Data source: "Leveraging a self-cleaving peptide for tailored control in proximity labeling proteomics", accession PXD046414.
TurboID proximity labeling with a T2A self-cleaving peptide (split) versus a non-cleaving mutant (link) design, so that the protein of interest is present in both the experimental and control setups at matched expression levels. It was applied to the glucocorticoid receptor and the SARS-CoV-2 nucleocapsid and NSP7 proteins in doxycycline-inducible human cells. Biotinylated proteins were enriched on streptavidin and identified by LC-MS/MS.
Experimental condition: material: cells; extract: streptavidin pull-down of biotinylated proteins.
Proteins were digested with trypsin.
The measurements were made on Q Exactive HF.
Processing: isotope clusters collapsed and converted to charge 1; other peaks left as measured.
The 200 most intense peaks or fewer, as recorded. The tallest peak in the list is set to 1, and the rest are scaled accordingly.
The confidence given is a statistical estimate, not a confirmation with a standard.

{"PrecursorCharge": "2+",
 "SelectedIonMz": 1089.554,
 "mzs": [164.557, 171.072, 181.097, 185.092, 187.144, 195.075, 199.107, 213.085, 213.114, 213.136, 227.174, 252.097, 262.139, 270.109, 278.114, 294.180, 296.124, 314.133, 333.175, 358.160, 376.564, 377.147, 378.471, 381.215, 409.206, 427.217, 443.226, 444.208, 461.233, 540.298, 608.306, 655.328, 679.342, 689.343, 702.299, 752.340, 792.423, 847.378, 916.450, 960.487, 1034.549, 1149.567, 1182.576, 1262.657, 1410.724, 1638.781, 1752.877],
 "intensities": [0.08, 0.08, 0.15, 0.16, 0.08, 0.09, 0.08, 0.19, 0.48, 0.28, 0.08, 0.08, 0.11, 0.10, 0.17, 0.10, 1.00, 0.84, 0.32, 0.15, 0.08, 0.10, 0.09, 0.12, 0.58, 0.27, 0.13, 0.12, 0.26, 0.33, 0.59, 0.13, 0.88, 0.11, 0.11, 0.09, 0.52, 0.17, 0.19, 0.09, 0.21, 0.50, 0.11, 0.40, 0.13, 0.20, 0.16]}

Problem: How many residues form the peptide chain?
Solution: Peptide length = 19 residues.

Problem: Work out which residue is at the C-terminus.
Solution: K = lysine.

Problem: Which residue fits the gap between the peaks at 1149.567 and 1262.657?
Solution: Observed difference: 113.090. Matching residue: leucine or isoleucine (L/I). Residue mass: 113.084.

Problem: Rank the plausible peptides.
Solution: DPTLLDNFLDEIIAFQADK (99%)

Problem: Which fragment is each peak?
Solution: 181.097 (internal PT-H2O); 185.092 (a2); 195.075 (b2-H2O); 199.107 (internal PT); 213.085 (b2); 227.174 (internal LL); 262.139 (y2); 296.124 (b3-H2O); 314.133 (b3); 333.175 (y3); 358.160 (internal LDE); 377.147 (internal DNF); 409.206 (b4-H2O); 427.217 (b4); 443.226 (y4-H2O); 444.208 (y4-NH3); 461.233 (y4); 540.298 (b5); 608.306 (y5); 655.328 (b6); 679.342 (y6); 752.340 (b7-NH3); 792.423 (y7); 1034.549 (y9); 1149.567 (y10); 1262.657 (y11); 1638.781 (y14)

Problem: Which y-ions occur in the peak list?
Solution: y2, y3, y4, y5, y6, y7, y9, y10, y11 and y14.

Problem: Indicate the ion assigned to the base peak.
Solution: What appears at m/z 296.124 is b3-H2O, namely the first 3 residues (DPT), charge 1+ after loss of water.